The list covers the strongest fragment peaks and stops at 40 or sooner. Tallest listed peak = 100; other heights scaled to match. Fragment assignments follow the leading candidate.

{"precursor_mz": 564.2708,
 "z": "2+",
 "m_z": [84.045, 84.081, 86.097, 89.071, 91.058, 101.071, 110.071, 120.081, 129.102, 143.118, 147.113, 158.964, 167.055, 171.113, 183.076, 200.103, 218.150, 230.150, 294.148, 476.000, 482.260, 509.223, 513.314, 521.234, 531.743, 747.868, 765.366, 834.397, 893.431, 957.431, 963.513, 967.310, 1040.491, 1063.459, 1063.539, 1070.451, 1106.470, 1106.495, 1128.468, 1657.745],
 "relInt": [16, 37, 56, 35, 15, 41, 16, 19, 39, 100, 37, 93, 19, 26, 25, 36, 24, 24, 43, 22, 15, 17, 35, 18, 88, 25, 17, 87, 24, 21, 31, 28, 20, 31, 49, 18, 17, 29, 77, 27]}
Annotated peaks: -
Proposed sequence: none found

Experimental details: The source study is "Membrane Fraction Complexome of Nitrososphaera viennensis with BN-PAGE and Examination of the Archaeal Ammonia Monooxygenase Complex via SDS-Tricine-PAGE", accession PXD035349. organism=Nitrososphaera viennensis EN76. Recorded for this sample: strain: EN76; material: membrane fraction; medium: freshwater medium with ammonium chloride and pyruvate; setting: continuous bioreactor culture; extract: n-dodecyl-beta-D-maltoside solubilised membrane proteins, gel bands. The peptides come from proteins digested with trypsin. Acquisition was done on Q Exactive HF. Multiply charged fragments may be listed at their singly charged m/z, since the data were charge-deconvoluted.